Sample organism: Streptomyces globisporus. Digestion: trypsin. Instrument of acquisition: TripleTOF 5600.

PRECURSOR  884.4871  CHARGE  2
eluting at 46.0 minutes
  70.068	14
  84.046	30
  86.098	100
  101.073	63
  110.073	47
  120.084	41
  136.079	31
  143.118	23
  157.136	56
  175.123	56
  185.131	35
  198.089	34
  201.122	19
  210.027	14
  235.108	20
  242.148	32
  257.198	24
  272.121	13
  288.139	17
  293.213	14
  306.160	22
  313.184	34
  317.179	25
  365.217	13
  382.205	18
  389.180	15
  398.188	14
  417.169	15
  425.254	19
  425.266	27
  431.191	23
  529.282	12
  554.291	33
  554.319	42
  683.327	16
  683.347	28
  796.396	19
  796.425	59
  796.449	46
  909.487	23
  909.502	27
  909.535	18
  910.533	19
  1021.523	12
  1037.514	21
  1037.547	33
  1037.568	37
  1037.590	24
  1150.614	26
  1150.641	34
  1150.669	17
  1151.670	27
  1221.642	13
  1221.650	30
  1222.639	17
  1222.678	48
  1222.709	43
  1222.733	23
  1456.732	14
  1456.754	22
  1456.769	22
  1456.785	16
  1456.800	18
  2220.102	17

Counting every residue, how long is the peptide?
Number of residues: 15.

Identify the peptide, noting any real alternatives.
ALQSFALQLLEEHLR
Est. probability: 99%

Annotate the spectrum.
86.098 L/I immonium | 796.425 y6 | 157.136 a2 | 110.073 H immonium | 1037.568 y8 | 185.131 b2 | 313.184 b3 | 683.347 y5 | 909.502 y7 | 425.266 y3 | 382.205 b4-H2O | 1150.669 y9 | 529.282 b5-H2O

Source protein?
Metal-sensitive transcriptional regulator (D3105_21590, A0A423UW10), residues 88 to 102; the same sequence is also encoded elsewhere (other genes: 2).